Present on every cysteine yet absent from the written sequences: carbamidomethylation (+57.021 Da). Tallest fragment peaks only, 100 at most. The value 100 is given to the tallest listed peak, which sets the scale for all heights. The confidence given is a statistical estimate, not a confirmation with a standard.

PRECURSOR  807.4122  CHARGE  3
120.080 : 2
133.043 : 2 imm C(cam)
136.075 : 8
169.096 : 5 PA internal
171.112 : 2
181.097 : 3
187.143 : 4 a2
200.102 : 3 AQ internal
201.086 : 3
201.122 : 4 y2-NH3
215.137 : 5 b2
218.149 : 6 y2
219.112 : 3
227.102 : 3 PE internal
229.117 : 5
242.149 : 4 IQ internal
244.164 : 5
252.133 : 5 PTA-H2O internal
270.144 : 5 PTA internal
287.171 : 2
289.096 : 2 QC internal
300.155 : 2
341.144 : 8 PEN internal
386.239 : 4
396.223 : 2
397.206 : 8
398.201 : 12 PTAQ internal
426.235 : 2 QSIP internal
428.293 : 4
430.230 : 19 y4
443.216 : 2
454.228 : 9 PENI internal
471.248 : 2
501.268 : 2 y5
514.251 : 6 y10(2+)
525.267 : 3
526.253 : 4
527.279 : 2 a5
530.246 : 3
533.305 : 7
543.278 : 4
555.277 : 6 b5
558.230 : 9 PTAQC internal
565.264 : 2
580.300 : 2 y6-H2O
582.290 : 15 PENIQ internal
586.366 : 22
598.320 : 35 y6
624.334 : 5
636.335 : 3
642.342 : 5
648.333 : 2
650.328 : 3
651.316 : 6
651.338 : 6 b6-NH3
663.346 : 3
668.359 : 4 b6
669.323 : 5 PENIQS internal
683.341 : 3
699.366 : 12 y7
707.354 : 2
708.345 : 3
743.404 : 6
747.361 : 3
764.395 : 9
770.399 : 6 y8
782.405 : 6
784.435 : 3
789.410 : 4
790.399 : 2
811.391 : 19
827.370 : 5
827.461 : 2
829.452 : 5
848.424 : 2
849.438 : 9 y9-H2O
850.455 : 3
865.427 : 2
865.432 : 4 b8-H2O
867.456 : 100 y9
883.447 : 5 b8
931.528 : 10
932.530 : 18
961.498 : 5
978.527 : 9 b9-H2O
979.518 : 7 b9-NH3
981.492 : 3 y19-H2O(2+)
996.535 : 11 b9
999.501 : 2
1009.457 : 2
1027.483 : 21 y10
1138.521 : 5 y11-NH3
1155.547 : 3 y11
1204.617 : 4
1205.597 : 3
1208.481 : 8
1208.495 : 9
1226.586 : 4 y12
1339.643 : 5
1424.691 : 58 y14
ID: ITPENIQSIPTAQCPATPAPDAK (confidence 99%)
Modifications: only the fixed ones | Molecular formula: C104H170N28O36S | Matched intensity: 62% | Bonds covered: 15 of 22 | Protein match: Collagen-binding protein (APY09_03360, A0A0V8RZP8) | Position in protein: 432-454 | Neutral mass: 2419.215 Da | Peptide ends: one end was not made by the enzyme | Stretches of unproven order: I1-T2, P3-N5, Q7-S8, P10-T11, P20-D21, A22-K23

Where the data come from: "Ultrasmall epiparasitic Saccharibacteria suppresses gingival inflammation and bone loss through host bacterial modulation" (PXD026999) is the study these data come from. Species of origin: Schaalia odontolytica. Conditions of this sample: material: cell wall; medium: brain heart infusion (BHI) broth; time: 24 h growth; extract: mutanolysin-released cell wall proteins. The digesting enzyme was trypsin. Analysis was carried out on Orbitrap Fusion.